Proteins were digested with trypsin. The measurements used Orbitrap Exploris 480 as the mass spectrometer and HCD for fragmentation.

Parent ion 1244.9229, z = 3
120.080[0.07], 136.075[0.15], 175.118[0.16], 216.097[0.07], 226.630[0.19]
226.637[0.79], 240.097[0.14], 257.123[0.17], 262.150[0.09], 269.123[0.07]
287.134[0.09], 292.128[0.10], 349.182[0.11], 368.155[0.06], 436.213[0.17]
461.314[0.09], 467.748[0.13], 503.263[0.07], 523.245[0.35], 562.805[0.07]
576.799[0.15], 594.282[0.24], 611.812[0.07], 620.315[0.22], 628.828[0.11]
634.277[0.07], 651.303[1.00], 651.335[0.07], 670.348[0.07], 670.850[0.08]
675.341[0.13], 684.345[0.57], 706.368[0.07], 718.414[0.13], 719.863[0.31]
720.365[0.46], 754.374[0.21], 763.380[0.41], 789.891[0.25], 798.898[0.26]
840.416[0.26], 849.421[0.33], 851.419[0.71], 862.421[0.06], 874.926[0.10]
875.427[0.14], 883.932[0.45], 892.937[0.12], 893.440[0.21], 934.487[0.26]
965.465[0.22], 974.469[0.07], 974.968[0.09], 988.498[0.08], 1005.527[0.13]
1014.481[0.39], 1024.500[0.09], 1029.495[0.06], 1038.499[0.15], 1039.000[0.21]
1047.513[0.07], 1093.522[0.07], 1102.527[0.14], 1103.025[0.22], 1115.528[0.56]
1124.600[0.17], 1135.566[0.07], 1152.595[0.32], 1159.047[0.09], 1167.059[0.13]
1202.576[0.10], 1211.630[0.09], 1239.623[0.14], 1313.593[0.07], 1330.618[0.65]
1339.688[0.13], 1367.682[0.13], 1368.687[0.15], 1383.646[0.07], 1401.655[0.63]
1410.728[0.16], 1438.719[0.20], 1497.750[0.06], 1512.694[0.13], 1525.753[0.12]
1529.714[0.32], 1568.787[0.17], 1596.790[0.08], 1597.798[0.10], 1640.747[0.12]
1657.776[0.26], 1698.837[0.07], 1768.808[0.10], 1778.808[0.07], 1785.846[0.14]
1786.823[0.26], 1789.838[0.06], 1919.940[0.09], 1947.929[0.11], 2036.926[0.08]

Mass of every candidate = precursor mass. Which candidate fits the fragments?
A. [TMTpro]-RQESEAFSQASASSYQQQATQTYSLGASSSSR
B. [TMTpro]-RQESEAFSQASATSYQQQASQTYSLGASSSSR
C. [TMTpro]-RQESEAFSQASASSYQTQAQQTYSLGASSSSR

The answer is B, [TMTpro]-RQESEAFSQASATSYQQQASQTYSLGASSSSR.

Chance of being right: 0.99
Peaks accounted for:
120.080  Imm-F
136.075  Imm-Y
175.118  y_1
216.097  internal SQ
257.123  internal QQ
262.150  y_2
269.123  internal SQA-H2O
287.134  internal SQA
292.128  internal YQ
349.182  y_3
436.213  y_4
461.314  b_1
467.748  b_5^2
503.263  b_6^2
523.245  y_5
576.799  b_7^2
594.282  y_6
620.315  b_8^2
634.277  y_7-NH3
651.303  y_7
675.341  b_9-H2O^2
684.345  b_9^2
718.414  b_3
719.863  b_10^2
720.365  b_10^2 M+1
754.374  b_11-H2O^2
763.380  b_11^2
789.891  b_12-H2O^2
798.898  b_12^2
840.416  b_13-H2O^2
849.421  b_13^2
851.419  y_9
883.932  b_14-H2O^2
892.937  b_14^2
893.440  b_14^2 M+1
934.487  b_5
965.465  b_15-H2O^2
974.469  b_15^2
974.968  b_15^2 M+1
988.498  b_6-NH3
1005.527  b_6
1014.481  y_10
1029.495  b_16-H2O^2
1038.499  b_16^2
1039.000  b_16^2 M+1
1093.522  b_17-H2O^2
1102.527  b_17^2
1103.025  b_17^2 M+1
1115.528  y_11
1124.600  a_7
1135.566  b_7-NH3
1152.595  b_7
1211.630  a_8
1239.623  b_8
1313.593  y_13-NH3
1330.618  y_13
1339.688  a_9
1367.682  b_9
1368.687  b_9 M+1
1383.646  y_14-H2O
1401.655  y_14
1410.728  a_10
1438.719  b_10
1497.750  a_11
1512.694  y_15-NH3
1525.753  b_11
1529.714  y_15
1568.787  a_12
1596.790  b_12
1597.798  b_12 M+1
1640.747  y_16-NH3
1657.776  y_16
1768.808  y_17-NH3
1919.940  a_15
1947.929  b_15